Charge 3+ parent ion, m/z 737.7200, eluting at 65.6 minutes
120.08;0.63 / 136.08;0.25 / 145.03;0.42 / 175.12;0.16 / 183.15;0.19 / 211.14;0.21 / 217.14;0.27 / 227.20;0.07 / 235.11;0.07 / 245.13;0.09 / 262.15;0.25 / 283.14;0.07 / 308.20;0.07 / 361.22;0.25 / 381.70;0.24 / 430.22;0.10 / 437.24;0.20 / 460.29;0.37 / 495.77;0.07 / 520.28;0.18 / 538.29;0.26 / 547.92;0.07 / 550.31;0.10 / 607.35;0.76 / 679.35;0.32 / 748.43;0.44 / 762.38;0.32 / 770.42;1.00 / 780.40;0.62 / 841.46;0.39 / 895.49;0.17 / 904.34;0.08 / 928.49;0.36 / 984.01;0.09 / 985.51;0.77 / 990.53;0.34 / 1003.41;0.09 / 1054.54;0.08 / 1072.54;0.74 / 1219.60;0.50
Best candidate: MLPPLETPLFSGSAYFVVSR 0.99
Mods: none
Precursor error: -2.9 ppm
Bond coverage: 12 of 19
Observed mass: 2210.138 Da
Marked peaks:
immonium F	120.08
immonium Y	136.08
y1	175.12
int LP-CO	183.15
int LP	211.14
a2	217.14
int FS	235.11
b2	245.13
y2	262.15
int LPP	308.20
y3	361.22
int PPLE	437.24
y4	460.29
int PPLET	538.29
y5	607.35
y6	770.42
y7	841.46
y8	928.49
y18++	984.01
y9	985.51
y10-H2O	1054.54
y10	1072.54
y11	1219.60

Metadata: Sampled organism(s): Homo sapiens. enzyme=trypsin. Fragmentation method: HCD.